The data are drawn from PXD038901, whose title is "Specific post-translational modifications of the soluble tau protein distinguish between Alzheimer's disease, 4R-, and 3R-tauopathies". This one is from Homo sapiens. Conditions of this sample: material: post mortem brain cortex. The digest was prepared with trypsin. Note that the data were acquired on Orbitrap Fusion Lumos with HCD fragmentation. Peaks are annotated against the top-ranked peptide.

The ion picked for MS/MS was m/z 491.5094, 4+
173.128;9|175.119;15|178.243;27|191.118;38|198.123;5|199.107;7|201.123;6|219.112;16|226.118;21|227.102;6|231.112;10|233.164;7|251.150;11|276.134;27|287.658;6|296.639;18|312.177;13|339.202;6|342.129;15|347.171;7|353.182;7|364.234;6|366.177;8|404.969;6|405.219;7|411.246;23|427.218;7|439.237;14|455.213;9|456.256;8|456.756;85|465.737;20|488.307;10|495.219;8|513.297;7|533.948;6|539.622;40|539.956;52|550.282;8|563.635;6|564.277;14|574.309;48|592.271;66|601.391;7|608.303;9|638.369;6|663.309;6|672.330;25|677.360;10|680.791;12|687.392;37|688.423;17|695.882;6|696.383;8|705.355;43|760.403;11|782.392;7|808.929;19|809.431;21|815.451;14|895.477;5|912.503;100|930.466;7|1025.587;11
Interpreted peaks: y1 +R at 175.119, y2 +H at 312.177, y3 +V at 411.246, y4 +Y at 574.309, y4(2+) at 287.658, y5 +I at 687.392, y6 +Q at 815.451, y7 +P at 912.503, y7(2+) at 456.756, y8 +I at 1025.587, y8(2+) at 513.297, y10(2+) +IH at 638.369, y11(2+) +D at 695.882, y12(2+) +E at 760.403, y13(2+) +P at 808.929, y13(3+) at 539.622, b3 +GAF at 276.134, b4 +A at 347.171, y7-NH3 at 895.477, int. AF-CO at 191.118, int. PQ-CO at 198.123, int. PE-CO at 199.107, int. AF at 219.112, int. PQ at 226.118, int. PE at 227.102, int. IH at 251.150, int. IPQ at 339.202, int. PED at 342.129, int. IHI at 364.234, int. DIH at 366.177, int. PEDI at 455.213, int. EDIH at 495.219, int. PEDIH at 592.271, int. PEDIHI at 705.355, y13(3+) M+1 at 539.956, y11(2+) M+1 at 696.383, y13(2+) M+1 at 809.431
Suggested sequence: GAFAPEDIHIPQIYVHR (99%)
Error: -1.4 ppm | Matched intensity: 74% | Backbone bonds with an ion: 13 of 16 | Organism: Homo sapiens | Peptide ends: one end was not made by the enzyme